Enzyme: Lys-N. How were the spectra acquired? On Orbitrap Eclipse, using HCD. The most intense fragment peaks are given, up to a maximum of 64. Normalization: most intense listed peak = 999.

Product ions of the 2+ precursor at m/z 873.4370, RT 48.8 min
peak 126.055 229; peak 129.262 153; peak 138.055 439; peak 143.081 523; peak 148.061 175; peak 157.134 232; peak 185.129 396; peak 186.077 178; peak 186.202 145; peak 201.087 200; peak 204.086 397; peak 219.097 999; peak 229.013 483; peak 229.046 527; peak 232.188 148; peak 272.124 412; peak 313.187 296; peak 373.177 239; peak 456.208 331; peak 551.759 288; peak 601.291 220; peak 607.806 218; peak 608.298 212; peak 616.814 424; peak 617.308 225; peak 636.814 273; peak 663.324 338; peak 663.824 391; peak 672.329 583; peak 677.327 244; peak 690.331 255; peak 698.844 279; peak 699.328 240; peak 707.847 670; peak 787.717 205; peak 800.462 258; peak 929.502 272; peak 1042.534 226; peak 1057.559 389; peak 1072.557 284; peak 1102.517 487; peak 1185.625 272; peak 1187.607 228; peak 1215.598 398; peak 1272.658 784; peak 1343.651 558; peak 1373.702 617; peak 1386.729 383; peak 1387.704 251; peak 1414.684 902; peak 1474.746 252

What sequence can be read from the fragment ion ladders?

Converting the precursor at m/z 873.4370 (2+) to neutral mass gives 1744.859 Da.

y ions read from the C-terminal end; the starting point is water plus a proton (19.018):
y1 148.061: +129.043 = E
y2 219.097: +71.036 = A
y? 800.462: +581.365 = a gap, left open
y? 929.502: +129.040 = E
y? 1057.559: +128.057 = Q
y? 1185.625: +128.066 = Q
y? 1272.658: +87.033 = S
y? 1373.702: +101.044 = T
y? 1474.746: +101.044 = T
MH+ exceeds the last y ion by 271.12, corresponding to a gap that could be D + R

b series (read from the N-terminus; start 1.007, a proton):
b2 143.081: +142.074 = maybe A + A
b3 272.124: +129.043 = E
b4 373.177: +101.053 = T
b? 1102.517: +729.340 = a gap, left open
b? 1215.598: +113.081 = L/I
b? 1343.651: +128.053 = Q
b? 1414.684: +71.033 = A
Last b ion to MH+ minus water: 313.17 = a gap, left open

b 1102.517 plus y 800.462 differs from the neutral mass plus two protons by 156.11 = R
b 1414.684 plus y 219.097 differs from the neutral mass plus two protons by 113.09 = L/I

Reading, N- to C-terminus: [142.074 Da]ETTSQQERLQALAE (unresolved stretches are given as masses). I and L are not distinguished.

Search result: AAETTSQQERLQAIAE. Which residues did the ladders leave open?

142.074: AA, 142.074 by calculation
The whole peptide comes to 1744.859 Da, against 1744.859 measured.

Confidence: 99%
Fragment assignments: 148.061 is y1; 219.097 is y2; 800.462 is y7; 929.502 is y8; 1057.559 is y9; 1185.625 is y10; 1272.658 is y11; 1373.702 is y12; 1474.746 is y13; 143.081 is b2; 272.124 is b3; 373.177 is b4; 1102.517 is b10; 551.759 is b10++; 1215.598 is b11; 608.298 is b11++; 1343.651 is b12; 672.329 is b12++; 1414.684 is b13; 707.847 is b13++; 201.087 is y2-H2O; 456.208 is b5-H2O; 663.324 is b12-H2O++; 663.824 is b12-NH3++; 698.844 is b13-H2O++; 699.328 is b13-NH3++; 1187.607 is a11; 157.134 is internal-AI-CO; 185.129 is internal-AI; 313.187 is internal-LQA